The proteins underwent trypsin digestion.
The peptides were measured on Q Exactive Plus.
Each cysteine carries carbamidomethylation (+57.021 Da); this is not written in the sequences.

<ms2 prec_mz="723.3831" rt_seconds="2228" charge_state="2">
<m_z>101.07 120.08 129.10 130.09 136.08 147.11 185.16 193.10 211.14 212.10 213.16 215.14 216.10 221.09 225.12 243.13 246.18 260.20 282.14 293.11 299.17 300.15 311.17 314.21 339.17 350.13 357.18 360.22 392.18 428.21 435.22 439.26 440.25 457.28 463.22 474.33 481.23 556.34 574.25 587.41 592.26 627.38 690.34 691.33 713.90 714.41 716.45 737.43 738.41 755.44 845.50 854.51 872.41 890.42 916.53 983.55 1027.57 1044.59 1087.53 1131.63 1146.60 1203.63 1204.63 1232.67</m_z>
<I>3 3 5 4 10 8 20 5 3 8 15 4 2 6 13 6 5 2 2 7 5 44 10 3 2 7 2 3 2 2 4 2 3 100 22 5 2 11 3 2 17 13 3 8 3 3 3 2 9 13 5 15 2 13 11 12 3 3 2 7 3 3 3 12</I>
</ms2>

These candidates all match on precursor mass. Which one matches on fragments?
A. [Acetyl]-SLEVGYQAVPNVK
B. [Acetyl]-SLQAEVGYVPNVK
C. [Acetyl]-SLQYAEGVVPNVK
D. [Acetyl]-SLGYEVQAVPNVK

D: [Acetyl]-SLGYEVQAVPNVK.

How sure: near certain
Annotated peaks: {"101.07": "imm(Q)", "129.10": "y1-H2O", "130.09": "y1-NH3", "136.08": "imm(Y)", "147.11": "y1", "193.10": "internal GY-CO", "212.10": "internal PN", "215.14": "a2", "221.09": "internal GY", "225.12": "b2-H2O", "243.13": "b2", "246.18": "y2", "282.14": "b3-H2O", "293.11": "internal YE", "299.17": "internal VQA", "300.15": "b3", "311.17": "internal VPN", "339.17": "internal EVQ-H2O", "350.13": "internal GYE", "357.18": "internal EVQ", "360.22": "y3", "392.18": "internal YEV", "428.21": "internal EVQA", "439.26": "y4-H2O", "440.25": "y4-NH3", "457.28": "y4", "463.22": "b4", "556.34": "y5", "574.25": "b5-H2O", "592.26": "b5", "627.38": "y6", "691.33": "b6", "738.41": "y7-NH3", "755.44": "y7", "854.51": "y8", "872.41": "b8-H2O", "890.42": "b8", "983.55": "y9", "1203.63": "y11", "1204.63": "y11 M+1"}
Looks chimeric with: VLTSQAEEITLLK, 2+, precursor 722.92. Ions: b2 213.16, y2 260.20, b3 314.21, y4 474.33, y5 587.41, y6 716.45, y7 845.50, y8 916.53, y9 1044.59, y10 1131.63, y11 1232.67